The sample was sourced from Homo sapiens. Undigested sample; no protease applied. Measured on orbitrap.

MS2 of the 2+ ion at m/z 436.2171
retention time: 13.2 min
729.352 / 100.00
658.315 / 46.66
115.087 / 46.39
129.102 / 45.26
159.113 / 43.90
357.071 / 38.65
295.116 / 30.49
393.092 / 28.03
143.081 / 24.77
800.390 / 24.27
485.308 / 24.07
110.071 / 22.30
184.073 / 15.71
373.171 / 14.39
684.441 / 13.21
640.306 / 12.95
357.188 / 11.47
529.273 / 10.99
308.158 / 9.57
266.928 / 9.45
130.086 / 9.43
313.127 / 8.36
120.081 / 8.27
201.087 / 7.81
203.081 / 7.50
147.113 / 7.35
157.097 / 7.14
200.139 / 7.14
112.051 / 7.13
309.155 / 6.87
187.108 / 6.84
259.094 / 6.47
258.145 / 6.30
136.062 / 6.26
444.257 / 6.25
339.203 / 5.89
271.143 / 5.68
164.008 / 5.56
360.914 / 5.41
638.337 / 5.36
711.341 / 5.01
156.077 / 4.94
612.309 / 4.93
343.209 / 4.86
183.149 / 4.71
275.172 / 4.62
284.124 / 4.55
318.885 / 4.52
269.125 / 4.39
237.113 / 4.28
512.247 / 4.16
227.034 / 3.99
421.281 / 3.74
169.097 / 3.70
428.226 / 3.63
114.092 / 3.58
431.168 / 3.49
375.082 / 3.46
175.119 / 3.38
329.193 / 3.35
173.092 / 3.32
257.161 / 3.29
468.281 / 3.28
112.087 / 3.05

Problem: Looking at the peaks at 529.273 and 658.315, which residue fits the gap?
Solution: The interval measures 129.042 and matches glutamate (E), residue mass 129.043.

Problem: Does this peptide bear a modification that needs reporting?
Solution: Nope.

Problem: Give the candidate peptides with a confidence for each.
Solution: AAAERPGEA
How sure: 0.90

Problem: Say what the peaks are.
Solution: Imm-R-NH3 = 112.087 | a2 = 115.087 | b2 = 143.081 | y2-H2O = 201.087 | internal PGE = 284.124 | internal AER = 357.188 | y4 = 373.171 | internal AAER = 428.226 | y5-NH3 = 512.247 | y5 = 529.273 | y6-H2O = 640.306 | y6 = 658.315 | y7-H2O = 711.341 | y7 = 729.352 | y8 = 800.390